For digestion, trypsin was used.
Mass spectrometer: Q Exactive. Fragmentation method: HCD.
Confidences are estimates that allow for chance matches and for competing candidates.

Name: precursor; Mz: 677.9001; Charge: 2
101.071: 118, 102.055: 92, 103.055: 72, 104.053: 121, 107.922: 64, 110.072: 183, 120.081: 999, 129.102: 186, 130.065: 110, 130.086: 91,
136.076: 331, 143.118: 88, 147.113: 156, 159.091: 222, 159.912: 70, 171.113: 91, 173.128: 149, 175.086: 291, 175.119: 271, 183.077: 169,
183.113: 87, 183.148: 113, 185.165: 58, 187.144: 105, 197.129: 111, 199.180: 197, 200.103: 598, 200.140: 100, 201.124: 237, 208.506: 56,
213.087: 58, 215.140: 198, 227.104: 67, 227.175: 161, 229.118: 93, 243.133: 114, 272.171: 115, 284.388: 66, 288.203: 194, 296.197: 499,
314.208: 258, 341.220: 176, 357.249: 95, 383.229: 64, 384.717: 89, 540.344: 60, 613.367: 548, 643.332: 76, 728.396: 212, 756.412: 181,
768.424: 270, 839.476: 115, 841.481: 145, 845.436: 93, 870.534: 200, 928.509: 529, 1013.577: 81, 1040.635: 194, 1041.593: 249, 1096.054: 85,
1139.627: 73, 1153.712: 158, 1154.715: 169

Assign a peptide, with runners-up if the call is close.
LSLLSLDPVELR (0.99)

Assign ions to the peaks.
102.055 -> imm(E), 173.128 -> a(2), 175.119 -> y(1), 183.113 -> b(2)-18, 201.124 -> b(2), 288.203 -> y(2), 296.197 -> b(3)-18, 314.208 -> b(3), 613.367 -> y(5), 728.396 -> y(6), 841.481 -> y(7), 928.509 -> y(8), 1041.593 -> y(9)

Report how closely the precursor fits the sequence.
Using the theoretical m/z of 677.9007, one obtains an error of -0.8 ppm.

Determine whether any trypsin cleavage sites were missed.
It has none.